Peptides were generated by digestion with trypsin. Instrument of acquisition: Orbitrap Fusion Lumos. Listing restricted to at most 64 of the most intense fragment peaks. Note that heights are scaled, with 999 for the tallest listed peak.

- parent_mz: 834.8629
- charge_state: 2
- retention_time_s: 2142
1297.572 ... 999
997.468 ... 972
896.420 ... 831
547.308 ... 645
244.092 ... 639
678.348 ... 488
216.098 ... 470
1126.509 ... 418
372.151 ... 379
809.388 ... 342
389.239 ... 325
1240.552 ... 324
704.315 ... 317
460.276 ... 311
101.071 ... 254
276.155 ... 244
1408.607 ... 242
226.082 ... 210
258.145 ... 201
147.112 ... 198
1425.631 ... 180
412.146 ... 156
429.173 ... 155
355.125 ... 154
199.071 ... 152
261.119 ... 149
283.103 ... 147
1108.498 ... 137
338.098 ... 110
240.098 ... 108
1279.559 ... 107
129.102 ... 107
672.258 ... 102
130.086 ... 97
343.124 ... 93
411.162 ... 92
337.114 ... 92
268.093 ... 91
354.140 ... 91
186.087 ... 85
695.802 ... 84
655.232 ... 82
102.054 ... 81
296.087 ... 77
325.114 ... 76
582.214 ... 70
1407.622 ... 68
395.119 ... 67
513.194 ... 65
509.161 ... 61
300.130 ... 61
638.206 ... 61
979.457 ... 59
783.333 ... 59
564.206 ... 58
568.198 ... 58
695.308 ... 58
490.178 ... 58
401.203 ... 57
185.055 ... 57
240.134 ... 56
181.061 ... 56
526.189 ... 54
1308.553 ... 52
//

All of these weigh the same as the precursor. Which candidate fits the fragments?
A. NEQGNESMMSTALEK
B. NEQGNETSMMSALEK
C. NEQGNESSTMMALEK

NEQGNETSMMSALEK, option B. b and y ions matched in the spectrum: 13 for A, 17 for B and 13 for C.

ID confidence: 0.99
Fragment annotation: 1297.57 [y12] | 997.47 [y9] | 896.42 [y8] | 547.31 [y5] | 244.09 [b2] | 678.35 [y6] | 216.10 [a2] | 1126.51 [y10] | 372.15 [b3] | 809.39 [y7] | 389.24 [y3] | 1240.55 [y11] | 704.32 [y13-H2O++] | 460.28 [y4] | 101.07 [imm. Q] | 276.16 [y2] | 1408.61 [y13-NH3] | 226.08 [b2-H2O] | 258.15 [y2-H2O] | 147.11 [y1] | 1425.63 [y13] | 412.15 [b4-NH3] | 429.17 [b4] | 355.13 [b3-NH3] | 1108.50 [y10-H2O] | 1279.56 [y12-H2O] | 129.10 [y1-H2O] | 672.26 [b6] | 130.09 [y1-NH3] | 411.16 [b4-H2O] | 354.14 [b3-H2O] | 186.09 [int. QG] | 655.23 [b6-NH3] | 102.05 [imm. E] | 1407.62 [y13-H2O] | 300.13 [int. QGN] | 979.46 [y9-H2O] | 401.20 [int. SALE] | 526.19 [b5-NH3]